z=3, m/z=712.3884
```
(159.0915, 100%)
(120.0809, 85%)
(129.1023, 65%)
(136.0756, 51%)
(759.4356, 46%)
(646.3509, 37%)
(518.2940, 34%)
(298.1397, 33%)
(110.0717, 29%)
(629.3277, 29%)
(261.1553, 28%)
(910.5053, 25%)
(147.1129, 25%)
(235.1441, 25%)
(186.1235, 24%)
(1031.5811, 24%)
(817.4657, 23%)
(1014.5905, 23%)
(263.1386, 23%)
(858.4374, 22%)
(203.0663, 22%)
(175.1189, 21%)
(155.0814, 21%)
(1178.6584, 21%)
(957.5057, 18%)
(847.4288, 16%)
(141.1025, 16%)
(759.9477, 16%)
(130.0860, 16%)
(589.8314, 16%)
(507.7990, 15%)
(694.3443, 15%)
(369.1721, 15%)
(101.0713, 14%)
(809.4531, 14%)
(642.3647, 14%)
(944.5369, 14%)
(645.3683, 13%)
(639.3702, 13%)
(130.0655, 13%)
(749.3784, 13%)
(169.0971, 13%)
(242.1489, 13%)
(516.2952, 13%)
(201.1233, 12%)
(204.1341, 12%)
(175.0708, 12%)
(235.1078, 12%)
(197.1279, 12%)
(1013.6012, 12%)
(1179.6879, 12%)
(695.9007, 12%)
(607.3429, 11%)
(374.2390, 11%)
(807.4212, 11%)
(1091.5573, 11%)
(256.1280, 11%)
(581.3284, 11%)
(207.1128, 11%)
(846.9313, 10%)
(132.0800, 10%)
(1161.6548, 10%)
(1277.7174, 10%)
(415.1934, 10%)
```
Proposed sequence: DSLWDKLVFSK[Carbamidomethyl]IQGSLGGK
P(correct): 75%
Marked peaks:
ion	m/z
Imm-Q	101.0713
Imm-F	120.0809
y1-H2O	129.1023
y1-NH3	130.0860
y1	147.1129
Imm-W	159.0915
a2	175.0708
y2-H2O	186.1235
internal SL	201.1233
b2	203.0663
y2	204.1341
internal FS-CO	207.1128
internal FS	235.1078
internal IQ	242.1489
y3	261.1553
b3-H2O	298.1397
y4	374.2390
y10++	516.2952
y6	518.2940
y11++	589.8314
y16+++	607.3429
y7-NH3	629.3277
y12++	639.3702
y7	646.3509
y13++	695.9007
y8	759.4356
y14++	759.9477
y15++	817.4657
b7	858.4374
y16++	910.5053
b8	957.5057
y10	1031.5811
y11	1178.6584
y12	1277.7174

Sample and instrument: Sampled organism(s): Mus musculus. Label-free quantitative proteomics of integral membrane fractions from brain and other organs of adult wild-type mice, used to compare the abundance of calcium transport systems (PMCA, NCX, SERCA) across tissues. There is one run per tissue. Experimental condition: genotype: wild type; material: intestine; extract: integral membrane fraction (carbonate-extracted); time: adult. The proteins underwent trypsin digestion.